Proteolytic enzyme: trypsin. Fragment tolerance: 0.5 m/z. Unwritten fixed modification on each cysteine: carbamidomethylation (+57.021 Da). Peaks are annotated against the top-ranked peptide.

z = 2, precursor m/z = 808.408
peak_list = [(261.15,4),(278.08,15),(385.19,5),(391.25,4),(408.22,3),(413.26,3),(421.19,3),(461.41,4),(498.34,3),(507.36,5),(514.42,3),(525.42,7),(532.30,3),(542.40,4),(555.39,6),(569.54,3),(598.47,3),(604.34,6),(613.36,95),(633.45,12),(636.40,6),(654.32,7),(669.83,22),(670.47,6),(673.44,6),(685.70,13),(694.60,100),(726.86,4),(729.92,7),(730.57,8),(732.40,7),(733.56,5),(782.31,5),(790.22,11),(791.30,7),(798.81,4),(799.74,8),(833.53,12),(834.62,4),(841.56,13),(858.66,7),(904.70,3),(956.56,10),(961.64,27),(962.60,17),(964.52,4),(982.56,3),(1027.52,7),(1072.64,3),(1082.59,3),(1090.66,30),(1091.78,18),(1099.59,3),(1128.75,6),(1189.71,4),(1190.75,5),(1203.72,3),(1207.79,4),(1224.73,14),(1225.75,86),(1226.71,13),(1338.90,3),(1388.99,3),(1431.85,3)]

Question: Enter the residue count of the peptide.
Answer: It contains 13 residues.

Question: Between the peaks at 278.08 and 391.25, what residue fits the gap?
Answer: A difference of 113.17 is observed; it matches leucine or isoleucine (L/I), residue mass 113.08.

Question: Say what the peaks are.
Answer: 413.26 [y3]; 542.40 [y4]; 841.56 [y6]; 956.56 [y7]; 1027.52 [y8]; 514.42 [y8++]; 1128.75 [y9]; 1225.75 [y10]; 613.36 [y10++]; 1338.90 [y11]; 669.83 [y11++]; 278.08 [b2]; 391.25 [b3]; 1203.72 [b10]; 1431.85 [b12]; 525.42 [y4-NH3]; 1207.79 [y10-H2O]; 261.15 [b2-NH3]; 799.74 [precursor-H2O++]; 1226.71 [y10 isotope]

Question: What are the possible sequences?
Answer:
- YNIPTADYK[Label:13C(6)15N(2)]EVER[Label:13C(6)15N(4)] | firm

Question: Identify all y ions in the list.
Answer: y3, y4, y6, y7, y8, y9, y10 and y11.

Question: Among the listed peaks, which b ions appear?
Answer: b2, b3, b10 and b12.